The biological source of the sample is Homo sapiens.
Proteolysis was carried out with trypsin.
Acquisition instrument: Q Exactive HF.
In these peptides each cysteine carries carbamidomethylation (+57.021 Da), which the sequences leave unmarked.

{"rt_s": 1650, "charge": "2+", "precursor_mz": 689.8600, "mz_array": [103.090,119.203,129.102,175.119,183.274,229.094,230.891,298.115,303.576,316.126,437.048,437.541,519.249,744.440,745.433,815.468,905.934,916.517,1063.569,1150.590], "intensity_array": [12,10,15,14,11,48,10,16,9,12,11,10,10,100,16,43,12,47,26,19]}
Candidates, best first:
  NNSFTAPSTVGKR, 0.99
Mods: none; Chemical formula: C58H95N19O20; Calculated monoisotopic mass: 1377.7001 Da; Precursor error: +3.9 ppm; Bonds covered: 6 of 12; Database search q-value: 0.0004; Protein match: Poly(A)-specific ribonuclease PARN (PARN, O95453); Order not fixed by the main ion series: P7-K12
Explained peaks: y1 (175.119), b2 (229.094), b3-H2O (298.115), b3 (316.126), y7 (744.440), y8 (815.468), y9 (916.517), y10 (1063.569)